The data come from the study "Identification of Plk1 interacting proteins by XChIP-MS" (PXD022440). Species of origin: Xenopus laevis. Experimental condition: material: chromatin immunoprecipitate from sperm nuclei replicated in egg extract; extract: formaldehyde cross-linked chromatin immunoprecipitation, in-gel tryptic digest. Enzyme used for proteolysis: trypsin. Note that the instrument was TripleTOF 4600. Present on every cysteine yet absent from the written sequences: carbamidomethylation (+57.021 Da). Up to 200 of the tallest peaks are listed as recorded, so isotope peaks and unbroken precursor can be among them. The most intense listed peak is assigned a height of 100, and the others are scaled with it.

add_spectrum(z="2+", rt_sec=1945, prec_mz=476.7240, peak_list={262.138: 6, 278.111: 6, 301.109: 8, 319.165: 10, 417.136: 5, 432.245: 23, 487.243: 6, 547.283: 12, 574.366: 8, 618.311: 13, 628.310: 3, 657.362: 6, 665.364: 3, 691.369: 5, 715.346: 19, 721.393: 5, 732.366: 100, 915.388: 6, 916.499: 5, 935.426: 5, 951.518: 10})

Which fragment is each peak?
y2 262.138
y3 319.165
y4 432.245
y5 547.283
y6 618.311
y7 732.366

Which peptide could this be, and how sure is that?
GYNADIGDK
Est. probability: 99%

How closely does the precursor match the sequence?
Against the calculated m/z of 476.7222, the error is +3.9 ppm.